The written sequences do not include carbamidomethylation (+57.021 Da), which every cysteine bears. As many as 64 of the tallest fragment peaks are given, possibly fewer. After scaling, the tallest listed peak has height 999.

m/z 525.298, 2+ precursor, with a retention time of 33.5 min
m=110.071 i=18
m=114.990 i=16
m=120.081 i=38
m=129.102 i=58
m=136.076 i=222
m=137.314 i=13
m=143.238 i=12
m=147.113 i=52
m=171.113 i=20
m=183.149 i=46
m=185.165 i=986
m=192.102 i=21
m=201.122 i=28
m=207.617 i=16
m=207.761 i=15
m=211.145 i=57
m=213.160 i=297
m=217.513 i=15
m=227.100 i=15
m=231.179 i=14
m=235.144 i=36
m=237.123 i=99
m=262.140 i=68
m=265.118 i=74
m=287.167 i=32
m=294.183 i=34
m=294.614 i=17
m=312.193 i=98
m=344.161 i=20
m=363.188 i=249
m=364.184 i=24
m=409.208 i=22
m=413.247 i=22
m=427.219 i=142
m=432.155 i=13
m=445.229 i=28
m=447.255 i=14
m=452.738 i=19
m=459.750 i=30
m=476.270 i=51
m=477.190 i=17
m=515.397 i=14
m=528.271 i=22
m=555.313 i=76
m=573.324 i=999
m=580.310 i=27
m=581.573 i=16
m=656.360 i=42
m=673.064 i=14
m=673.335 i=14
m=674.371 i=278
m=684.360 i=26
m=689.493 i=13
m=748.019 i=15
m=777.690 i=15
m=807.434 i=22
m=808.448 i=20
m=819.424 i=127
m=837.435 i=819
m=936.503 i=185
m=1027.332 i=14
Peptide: LVYTPLTDK (99%)
Modified residues: none; Theoretical neutral mass: 1048.5805 Da; Share of listed intensity explained: 88%; Bonds covered: 8 of 8; Protein match: Cytoplasmic dynein 2 heavy chain 1 (DYNC2H1, Q8NCM8); Measured neutral mass: 1048.581 Da
Marked peaks: y1-H2O (129.102); imm Y (136.076); y1 (147.113); internal PL-CO (183.149); a2 (185.165); internal PL (211.145); b2 (213.160); internal YT-CO (237.123); y2 (262.140); internal YT (265.118); y5^2 (287.167); internal TPL-H2O (294.183); internal TPL (312.193); y3 (363.188); internal VYT (364.184); internal PLTD (427.219); y8-H2O^2 (459.750); y4 (476.270); y5-H2O (555.313); y5 (573.324); y6-H2O (656.360); y6 (674.371); y7-H2O (819.424); y7 (837.435); y8 (936.503)

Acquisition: The sample originates from Homo sapiens. Enzyme: trypsin. Acquired with HCD fragmentation.